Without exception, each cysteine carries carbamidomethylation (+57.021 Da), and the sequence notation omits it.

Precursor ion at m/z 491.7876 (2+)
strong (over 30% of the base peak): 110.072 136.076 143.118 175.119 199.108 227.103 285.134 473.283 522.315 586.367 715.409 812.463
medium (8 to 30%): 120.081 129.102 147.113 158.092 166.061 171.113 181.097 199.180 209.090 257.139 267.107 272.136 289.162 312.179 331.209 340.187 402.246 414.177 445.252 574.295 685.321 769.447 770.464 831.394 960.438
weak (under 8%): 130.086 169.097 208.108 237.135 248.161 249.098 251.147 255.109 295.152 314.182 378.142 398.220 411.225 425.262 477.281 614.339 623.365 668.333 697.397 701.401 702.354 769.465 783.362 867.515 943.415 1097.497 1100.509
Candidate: VAPELAAGVR
Conf.: 99%
Mods: none
Chemical formula: C43H75N13O13
Calculated mass: 981.5607 Da
Precursor mass error: -0.1 ppm
Intensity explained: 42%
Bonds covered: 7 of 9
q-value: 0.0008
Order not fixed by the main ion series: V1-A2, G8-V9
Peaks accounted for:
ion	m/z
a2	143.118
y1-NH3	158.092
b2	171.113
y1	175.119
y3-NH3	314.182
y3	331.209
int. PEL	340.187
y8-NH3++	398.220
y4	402.246
int. APEL	411.225
y5	473.283
y6	586.367
y7-H2O	697.397
y7	715.409
y8	812.463

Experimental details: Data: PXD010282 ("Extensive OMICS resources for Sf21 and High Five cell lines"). Species in the dataset: Spodoptera frugiperda and Trichoplusia ni. Sample details: strain: Sf21; material: cells; extract: tryptic peptides, high pH reversed-phase prefractionated; method: MaxQuant Andromeda peak list, HCD FTMS. Cleaved with trypsin. Fragment m/z values are singly charged equivalents where a charge could be assigned, and as recorded otherwise.